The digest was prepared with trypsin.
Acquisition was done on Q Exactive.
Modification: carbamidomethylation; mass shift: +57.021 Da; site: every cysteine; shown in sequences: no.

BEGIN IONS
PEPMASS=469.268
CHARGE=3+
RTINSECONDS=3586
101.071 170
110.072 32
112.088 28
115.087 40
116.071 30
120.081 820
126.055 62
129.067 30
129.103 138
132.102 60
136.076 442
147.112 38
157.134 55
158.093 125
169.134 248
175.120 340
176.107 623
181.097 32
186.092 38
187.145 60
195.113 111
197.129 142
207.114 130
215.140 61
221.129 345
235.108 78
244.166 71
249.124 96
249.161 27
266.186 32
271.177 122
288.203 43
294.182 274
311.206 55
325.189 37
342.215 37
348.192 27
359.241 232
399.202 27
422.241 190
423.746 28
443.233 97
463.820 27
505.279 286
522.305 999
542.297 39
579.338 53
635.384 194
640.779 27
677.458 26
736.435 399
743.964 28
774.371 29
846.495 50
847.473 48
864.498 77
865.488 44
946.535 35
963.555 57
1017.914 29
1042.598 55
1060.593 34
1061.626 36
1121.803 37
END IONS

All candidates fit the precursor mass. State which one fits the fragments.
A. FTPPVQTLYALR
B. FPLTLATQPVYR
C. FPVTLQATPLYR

Option A, FTPPVQTLYALR.

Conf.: 99%
Identified fragments: 522.31 is y4; 120.08 is imm(F); 136.08 is imm(Y); 736.44 is y6; 221.13 is a2; 175.12 is y1; 505.28 is y4-NH3; 294.18 is int. PPV; 169.13 is int. PV-CO; 359.24 is y3; 635.38 is y5; 422.24 is int. PPVQ; 101.07 is imm(Q); 197.13 is int. PV; 207.11 is int. YA-CO; 158.09 is y1-NH3; 271.18 is y2-NH3; 195.11 is int. PP; 443.23 is b4; 249.12 is b2; 235.11 is int. YA; 864.50 is y7; 215.14 is int. TL; 187.15 is int. TL-CO; 963.56 is y8; 1042.60 is y9-H2O; 579.34 is y10^2; 846.50 is y7-H2O; 847.47 is y7-NH3; 288.20 is y2; 542.30 is b5; 342.22 is y3-NH3; 325.19 is int. PVQ; 946.54 is y8-NH3; 112.09 is imm(R-NH3); 423.75 is y7-H2O^2; 348.19 is int. LYA